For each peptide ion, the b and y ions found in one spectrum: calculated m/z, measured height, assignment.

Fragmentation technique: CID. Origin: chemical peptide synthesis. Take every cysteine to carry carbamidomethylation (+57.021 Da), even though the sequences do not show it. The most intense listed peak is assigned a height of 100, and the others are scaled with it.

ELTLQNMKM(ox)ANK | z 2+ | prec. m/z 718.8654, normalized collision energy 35
m/z 243.134, intensità 4 b2
m/z 261.156, intensità 8 y2
m/z 332.193, intensità 9 y3
m/z 344.182, intensità 13 b3
m/z 369.685, intensità 5 y6^2+
m/z 457.266, intensità 9 b4
m/z 479.228, intensità 32 y4
m/z 490.736, intensità 9 y8^2+
m/z 547.278, intensità 18 y9^2+
m/z 553.273, intensità 8 b9^2+
m/z 585.324, intensità 12 b5
m/z 588.791, intensità 19 b10^2+
m/z 597.802, intensità 66 y10^2+
m/z 607.323, intensità 18 y5
m/z 645.813, intensità 18 b11^2+
m/z 654.344, intensità 100 y11^2+
m/z 699.367, intensità 4 b6
m/z 738.364, intensità 13 y6
m/z 830.408, intensità 8 b7
m/z 852.407, intensità 43 y7
m/z 958.503, intensità 7 b8
m/z 980.465, intensità 23 y8
m/z 1093.549, intensità 9 y9
m/z 1105.538, intensità 5 b9
m/z 1176.575, intensità 10 b10
m/z 1194.597, intensità 9 y10
m/z 1290.618, intensità 22 b11
m/z 1307.681, intensità 8 y11

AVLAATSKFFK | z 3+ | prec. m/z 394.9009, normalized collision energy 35
m/z 147.113, intensità 1 y1
m/z 171.113, intensità 7 b2
m/z 284.197, intensità 1 b3
m/z 285.176, intensità 1 y4^2+
m/z 294.181, intensità 1 y2
m/z 328.692, intensità 1 y5^2+
m/z 355.234, intensità 1 b4
m/z 379.216, intensità 1 y6^2+
m/z 414.734, intensità 1 y7^2+
m/z 426.271, intensità 1 b5
m/z 441.250, intensità 1 y3
m/z 445.261, intensità 1 b9^2+
m/z 450.253, intensità 7 y8^2+
m/z 506.795, intensità 100 y9^2+
m/z 518.795, intensità 1 b10^2+
m/z 527.319, intensità 1 b6
m/z 556.329, intensità 1 y10^2+
m/z 656.377, intensità 1 y5
m/z 757.424, intensità 1 y6
m/z 828.461, intensità 1 y7
m/z 889.514, intensità 1 b9
m/z 899.499, intensità 1 y8

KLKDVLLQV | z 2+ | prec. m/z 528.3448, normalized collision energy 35
m/z 242.186, intensità 20 b2
m/z 243.158, intensità 3 b4^2+
m/z 246.145, intensità 21 y2
m/z 292.692, intensità 1 b5^2+
m/z 349.234, intensità 2 b6^2+
m/z 359.229, intensità 12 y3
m/z 370.281, intensità 6 b3
m/z 405.776, intensità 10 b7^2+
m/z 407.755, intensità 1 y7^2+
m/z 469.805, intensità 100 b8^2+
m/z 472.313, intensità 6 y4
m/z 485.308, intensità 10 b4
m/z 571.381, intensità 7 y5
m/z 584.377, intensità 19 b5
m/z 686.408, intensità 2 y6
m/z 697.461, intensità 43 b6
m/z 810.545, intensità 82 b7
m/z 814.503, intensità 9 y7
m/z 927.587, intensità 15 y8
m/z 938.603, intensità 4 b8

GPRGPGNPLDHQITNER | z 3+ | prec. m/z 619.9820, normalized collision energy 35
m/z 175.119, intensità 2 y1
m/z 209.606, intensità 1 y3^2+
m/z 233.132, intensità 14 b5^2+
m/z 260.130, intensità 1 y4^2+
m/z 304.162, intensità 5 y2
m/z 311.183, intensità 8 b3
m/z 316.672, intensità 1 y5^2+
m/z 367.191, intensità 23 b8^2+
m/z 368.204, intensità 4 b4
m/z 380.701, intensità 2 y6^2+
m/z 418.204, intensità 8 y3
m/z 423.733, intensità 10 b9^2+
m/z 449.230, intensità 74 y7^2+
m/z 465.257, intensità 4 b5
m/z 481.246, intensità 12 b10^2+
m/z 519.252, intensità 45 y4
m/z 522.278, intensità 7 b6
m/z 549.776, intensità 48 b11^2+
m/z 563.286, intensità 9 y9^2+
m/z 611.812, intensità 40 y10^2+
m/z 613.805, intensità 100 b12^2+
m/z 632.336, intensità 70 y5
m/z 636.321, intensità 56 b7
m/z 668.834, intensità 5 y11^2+
m/z 670.347, intensità 37 b13^2+
m/z 720.871, intensità 11 b14^2+
m/z 733.374, intensità 11 b8
m/z 745.871, intensità 8 y13^2+
m/z 760.395, intensità 66 y6
m/z 777.892, intensità 11 b15^2+
m/z 842.414, intensità 31 b16^2+
m/z 846.458, intensità 25 b9
m/z 852.432, intensità 11 y15^2+
m/z 897.454, intensità 34 y7
m/z 900.959, intensità 4 y16^2+
m/z 961.485, intensità 71 b10
m/z 1012.481, intensità 43 y8
m/z 1098.544, intensità 4 b11
m/z 1125.565, intensità 2 y9
m/z 1222.617, intensità 1 y10

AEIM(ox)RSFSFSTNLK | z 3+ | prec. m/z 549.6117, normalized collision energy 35
m/z 201.087, intensità 12 b2
m/z 238.147, intensità 1 y4^2+
m/z 260.197, intensità 1 y2
m/z 309.157, intensità 2 b5^2+
m/z 314.171, intensità 3 b3
m/z 352.673, intensità 4 b6^2+
m/z 355.198, intensità 4 y6^2+
m/z 374.240, intensità 1 y3
m/z 398.714, intensità 7 y7^2+
m/z 426.208, intensità 16 b7^2+
m/z 461.206, intensità 6 b4
m/z 469.724, intensità 21 b8^2+
m/z 472.248, intensità 3 y8^2+
m/z 475.287, intensità 11 y4
m/z 543.258, intensità 14 b9^2+
m/z 562.320, intensità 28 y5
m/z 586.774, intensità 5 b10^2+
m/z 593.814, intensità 9 y10^2+
m/z 617.308, intensità 3 b5
m/z 637.298, intensità 2 b11^2+
m/z 667.332, intensità 26 y11^2+
m/z 694.319, intensità 2 b12^2+
m/z 704.340, intensità 4 b6
m/z 709.388, intensità 39 y6
m/z 723.874, intensità 100 y12^2+
m/z 750.861, intensità 4 b13^2+
m/z 788.395, intensità 5 y13^2+
m/z 796.420, intensità 37 y7
m/z 851.408, intensità 10 b7
m/z 938.440, intensità 2 b8
m/z 943.488, intensità 2 y8
m/z 1085.508, intensità 1 b9
m/z 1186.621, intensità 1 y10

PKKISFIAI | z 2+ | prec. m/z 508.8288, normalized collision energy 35
m/z 203.139, intensità 10 y2
m/z 226.155, intensità 6 b2
m/z 234.171, intensità 1 b4^2+
m/z 316.223, intensità 2 y3
m/z 351.221, intensità 1 b6^2+
m/z 354.250, intensità 2 b3
m/z 396.255, intensità 1 y7^2+
m/z 407.763, intensità 27 b7^2+
m/z 443.281, intensità 100 b8^2+
m/z 460.302, intensità 2 y8^2+
m/z 463.292, intensità 2 y4
m/z 467.334, intensità 8 b4
m/z 550.324, intensità 1 y5
m/z 554.366, intensità 4 b5
m/z 663.408, intensità 1 y6
m/z 701.434, intensità 7 b6
m/z 791.503, intensità 12 y7
m/z 814.519, intensità 26 b7
m/z 885.556, intensità 7 b8
m/z 919.598, intensità 2 y8

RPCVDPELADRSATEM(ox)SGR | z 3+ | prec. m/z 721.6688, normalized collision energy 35
m/z 232.140, intensità 1 y2
m/z 254.161, intensità 1 b2
m/z 257.134, intensità 1 b4^2+
m/z 298.129, intensità 1 y5^2+
m/z 319.172, intensità 1 y3
m/z 363.174, intensità 1 b6^2+
m/z 384.171, intensità 1 y7^2+
m/z 414.192, intensità 1 b3
m/z 466.208, intensità 2 y4
m/z 484.237, intensità 1 b8^2+
m/z 505.738, intensità 16 y9^2+
m/z 513.260, intensità 1 b4
m/z 563.251, intensità 1 y10^2+
m/z 577.269, intensità 1 b10^2+
m/z 595.250, intensità 1 y5
m/z 598.770, intensità 1 y11^2+
m/z 628.287, intensità 67 b5
m/z 655.312, intensità 18 y12^2+
m/z 655.320, intensità 18 b11^2+
m/z 696.298, intensità 3 y6
m/z 698.836, intensità 3 b12^2+
m/z 725.340, intensità 1 b6
m/z 734.354, intensità 1 b13^2+
m/z 767.335, intensità 1 y7
m/z 768.360, intensità 100 y14^2+
m/z 825.873, intensità 1 y15^2+
m/z 849.399, intensità 8 b15^2+
m/z 854.367, intensità 12 y8
m/z 854.383, intensità 12 b7
m/z 875.407, intensità 1 y16^2+
m/z 966.433, intensità 1 b17^2+
m/z 967.467, intensità 1 b8
m/z 994.944, intensità 2 b18^2+
m/z 1003.949, intensità 8 y18^2+
m/z 1010.468, intensità 1 y9
m/z 1038.504, intensità 1 b9
m/z 1125.495, intensità 1 y10
m/z 1153.531, intensità 7 b10
m/z 1196.532, intensità 1 y11
m/z 1438.659, intensità 1 y13
m/z 1535.712, intensità 1 y14